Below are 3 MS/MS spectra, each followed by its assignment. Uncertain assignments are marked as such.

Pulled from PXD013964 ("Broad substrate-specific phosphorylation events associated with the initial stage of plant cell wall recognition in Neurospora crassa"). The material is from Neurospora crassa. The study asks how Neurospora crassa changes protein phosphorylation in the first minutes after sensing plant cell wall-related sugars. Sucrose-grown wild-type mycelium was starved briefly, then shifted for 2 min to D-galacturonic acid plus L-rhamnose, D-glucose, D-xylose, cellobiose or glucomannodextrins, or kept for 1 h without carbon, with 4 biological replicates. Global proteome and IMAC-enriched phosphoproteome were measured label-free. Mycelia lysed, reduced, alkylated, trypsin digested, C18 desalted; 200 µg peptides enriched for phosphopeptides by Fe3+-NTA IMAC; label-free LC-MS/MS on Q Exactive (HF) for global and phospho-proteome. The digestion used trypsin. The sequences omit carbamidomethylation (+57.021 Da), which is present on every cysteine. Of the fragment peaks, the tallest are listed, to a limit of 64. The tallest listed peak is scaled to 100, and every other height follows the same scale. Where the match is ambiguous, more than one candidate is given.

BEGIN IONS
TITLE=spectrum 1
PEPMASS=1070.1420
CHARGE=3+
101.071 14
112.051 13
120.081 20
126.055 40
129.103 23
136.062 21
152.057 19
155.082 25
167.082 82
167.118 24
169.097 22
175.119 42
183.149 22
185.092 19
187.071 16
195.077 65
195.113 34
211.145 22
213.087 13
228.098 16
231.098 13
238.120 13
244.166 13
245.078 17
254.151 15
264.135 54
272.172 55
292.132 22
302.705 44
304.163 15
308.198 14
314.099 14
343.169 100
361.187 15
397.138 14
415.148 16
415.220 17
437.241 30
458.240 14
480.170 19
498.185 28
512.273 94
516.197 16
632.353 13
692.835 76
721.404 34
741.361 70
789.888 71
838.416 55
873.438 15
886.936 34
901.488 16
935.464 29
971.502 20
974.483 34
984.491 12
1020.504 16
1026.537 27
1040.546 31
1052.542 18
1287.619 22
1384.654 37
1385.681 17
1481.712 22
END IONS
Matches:
1) EDSTTEDSIPS[Phospho]PPPPPPPPTDTPLTEEER	possible
2) EDSTTEDS[Phospho]IPSPPPPPPPPTDTPLTEEER	unlikely
3) EDS[Phospho]TTEDSIPSPPPPPPPPTDTPLTEEER	unlikely
From protein: Histone-lysine N-methyltransferase, H3 lysine-36 specific (set-2, Q7RZU4)
Protein's organism: Neurospora crassa
Neutral mass: 3207.404 Da
Ions assigned (best match):
- y1, 175.119
- b2, 245.078
- y2, 304.163
- b3-H2O, 314.099
- b4-H2O, 415.148
- b5-H2O, 516.197
- y12++, 692.835
- y13++, 741.361
- y14++, 789.888
- y15++, 838.416
- y7, 873.438
- y16++, 886.936
- y17++, 935.464
- y8, 974.483
- y11, 1287.619
- y12, 1384.654
- y13, 1481.712

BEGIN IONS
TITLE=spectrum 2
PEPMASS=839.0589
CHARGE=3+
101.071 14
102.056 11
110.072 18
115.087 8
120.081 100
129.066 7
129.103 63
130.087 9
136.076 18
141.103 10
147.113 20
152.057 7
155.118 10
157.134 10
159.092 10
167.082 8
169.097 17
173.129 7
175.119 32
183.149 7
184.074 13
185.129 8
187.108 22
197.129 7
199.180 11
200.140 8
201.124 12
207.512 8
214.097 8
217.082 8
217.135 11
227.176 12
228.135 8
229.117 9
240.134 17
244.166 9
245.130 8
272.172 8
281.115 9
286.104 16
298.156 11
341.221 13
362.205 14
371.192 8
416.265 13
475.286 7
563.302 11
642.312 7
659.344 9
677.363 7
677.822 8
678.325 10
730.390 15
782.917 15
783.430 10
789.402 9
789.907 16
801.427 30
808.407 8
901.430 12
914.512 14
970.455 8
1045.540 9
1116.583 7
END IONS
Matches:
1) VKADRDESS[Phospho]PYAAMLAAQDVAAR	possible
2) VKADRDESSPY[Phospho]AAMLAAQDVAAR	unlikely
From protein: Small ribosomal subunit protein uS11 (rps-14, P19115)
Protein's organism: Neurospora crassa
Neutral mass: 2514.155 Da
Ions assigned (best match):
- immonium Q, 101.071
- immonium E, 102.056
- immonium Y, 136.076
- b3-H2O++, 141.103
- y1, 175.119
- y4, 416.265
- y6-NH3, 642.312
- y6, 659.344
- y7, 730.390
- y8, 801.427
- b8, 901.430
- y9, 914.512
- b9-H3PO4, 970.455
- y10, 1045.540
- y11, 1116.583

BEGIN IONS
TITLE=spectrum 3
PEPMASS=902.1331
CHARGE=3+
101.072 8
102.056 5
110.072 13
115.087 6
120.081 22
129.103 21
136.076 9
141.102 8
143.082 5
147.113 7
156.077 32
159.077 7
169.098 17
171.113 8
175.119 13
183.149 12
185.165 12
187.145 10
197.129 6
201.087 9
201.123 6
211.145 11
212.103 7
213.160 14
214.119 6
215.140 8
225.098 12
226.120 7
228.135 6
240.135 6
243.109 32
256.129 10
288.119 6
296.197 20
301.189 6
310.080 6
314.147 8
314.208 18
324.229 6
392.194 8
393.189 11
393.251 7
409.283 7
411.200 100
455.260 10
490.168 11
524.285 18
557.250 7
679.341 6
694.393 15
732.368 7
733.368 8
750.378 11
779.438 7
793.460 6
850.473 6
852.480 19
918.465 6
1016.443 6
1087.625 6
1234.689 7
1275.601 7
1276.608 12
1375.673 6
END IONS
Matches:
1) VPVPVPVPVKEELET[Phospho]YRYVEGPK	possible
2) VPVPVPVPVKEELETYRY[Phospho]VEGPK	unlikely
3) VPVPVPVPVKEELETY[Phospho]RYVEGPK	unlikely
Neutral mass: 2703.377 Da
Ions assigned (best match):
- immonium E, 102.056
- y1-H2O, 129.103
- immonium Y, 136.076
- y1, 147.113
- b2, 197.129
- b3, 296.197
- y3, 301.189
- b4, 393.251
- y12-H3PO4++, 733.368